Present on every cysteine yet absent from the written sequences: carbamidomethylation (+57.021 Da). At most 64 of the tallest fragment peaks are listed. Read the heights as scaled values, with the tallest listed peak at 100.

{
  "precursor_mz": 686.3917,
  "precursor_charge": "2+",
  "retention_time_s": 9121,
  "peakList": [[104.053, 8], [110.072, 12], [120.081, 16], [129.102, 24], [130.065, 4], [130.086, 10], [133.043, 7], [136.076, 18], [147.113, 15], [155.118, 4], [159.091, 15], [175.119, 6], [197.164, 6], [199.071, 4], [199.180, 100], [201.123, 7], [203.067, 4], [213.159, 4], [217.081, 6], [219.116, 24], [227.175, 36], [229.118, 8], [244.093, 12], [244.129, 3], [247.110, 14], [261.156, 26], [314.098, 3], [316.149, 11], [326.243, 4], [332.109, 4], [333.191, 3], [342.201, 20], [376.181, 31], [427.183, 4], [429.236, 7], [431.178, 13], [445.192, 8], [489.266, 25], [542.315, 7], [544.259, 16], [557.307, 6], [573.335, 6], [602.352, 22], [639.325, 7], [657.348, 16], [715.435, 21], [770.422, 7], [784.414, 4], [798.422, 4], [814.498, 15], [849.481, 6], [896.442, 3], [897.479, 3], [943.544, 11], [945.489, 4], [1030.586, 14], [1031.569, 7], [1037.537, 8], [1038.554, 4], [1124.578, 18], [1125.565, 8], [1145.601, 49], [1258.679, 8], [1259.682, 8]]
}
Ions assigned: 147.113 [y1]; 261.156 [y2]; 376.181 [y3]; 489.266 [y4]; 602.352 [y5]; 715.435 [y6]; 814.498 [y7]; 943.544 [y8]; 1030.586 [y9]; 1145.601 [y10]; 1258.679 [y11]; 227.175 [b2]; 342.201 [b3]; 429.236 [b4]; 657.348 [b6]; 770.422 [b7]; 129.102 [y1-H2O]; 130.086 [y1-NH3]; 244.129 [y2-NH3]; 639.325 [b6-H2O]; 199.180 [a2]; 199.071 [internal-SE-H2O]; 201.123 [internal-LD-CO]; 203.067 [internal-DS]; 213.159 [internal-VL]; 217.081 [internal-SE]; 229.118 [internal-LD]; 314.098 [internal-DSE-H2O]; 316.149 [internal-LDS]; 326.243 [internal-VLL]; 332.109 [internal-DSE]; 431.178 [internal-DSEV]; 445.192 [internal-LDSE]; 1259.682 [y11 iso1]
Peptide: ILDSEVLLIDNK (prob. 99%)
PTMs: none
Molecular formula: C61H106N14O21
Cleavages seen: 11 of 11
Observed mass: 1370.769 Da
Stretches of unproven order: none

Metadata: Sample organism: Homo sapiens. The sample: material: peripheral blood mononuclear cell nuclear extract; treatment: none (nuclear proteome); extract: nuclear extract, FASP digest; method: label-free, SAX fractionation; fraction: SAX pH 5. Fragmentation was carried out by HCD.